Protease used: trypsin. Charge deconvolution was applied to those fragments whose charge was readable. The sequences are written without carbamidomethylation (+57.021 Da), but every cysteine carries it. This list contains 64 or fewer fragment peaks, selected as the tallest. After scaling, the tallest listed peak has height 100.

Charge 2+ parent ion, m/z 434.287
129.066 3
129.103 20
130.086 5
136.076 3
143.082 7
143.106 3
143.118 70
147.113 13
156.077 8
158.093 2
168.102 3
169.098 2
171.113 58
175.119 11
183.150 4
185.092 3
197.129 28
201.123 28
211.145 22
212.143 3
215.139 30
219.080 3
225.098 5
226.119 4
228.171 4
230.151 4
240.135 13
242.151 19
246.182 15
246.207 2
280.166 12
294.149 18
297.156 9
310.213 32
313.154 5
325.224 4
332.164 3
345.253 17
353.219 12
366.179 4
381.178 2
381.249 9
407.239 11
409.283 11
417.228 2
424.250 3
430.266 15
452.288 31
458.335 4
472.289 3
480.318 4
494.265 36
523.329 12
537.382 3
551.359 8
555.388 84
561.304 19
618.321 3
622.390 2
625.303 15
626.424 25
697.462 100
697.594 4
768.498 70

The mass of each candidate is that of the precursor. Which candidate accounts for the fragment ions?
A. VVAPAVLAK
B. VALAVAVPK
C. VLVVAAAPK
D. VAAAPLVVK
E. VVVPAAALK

Option D. b and y ions matched to peaks: 2 for A, 4 for B, 2 for C, 12 for D and 2 for E.

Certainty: confident, 99%
Peak assignments:
* 129.103 = y1-H2O+
* 130.086 = y1-NH3+
* 143.082 = internal AA
* 143.118 = a2+
* 147.113 = y1+
* 169.098 = internal AP
* 171.113 = b2+
* 183.150 = internal PL-CO
* 211.145 = internal PL
* 228.171 = y2-H2O+
* 240.135 = internal AAP
* 242.151 = b3+
* 246.182 = y2+
* 310.213 = internal PLV
* 345.253 = y3+
* 353.219 = internal AAPL
* 381.249 = internal APLV
* 409.283 = internal PLVV
* 458.335 = y4+
* 523.329 = b6+
* 555.388 = y5+
* 622.390 = b7+
* 626.424 = y6+
* 697.462 = y7+
* 768.498 = y8+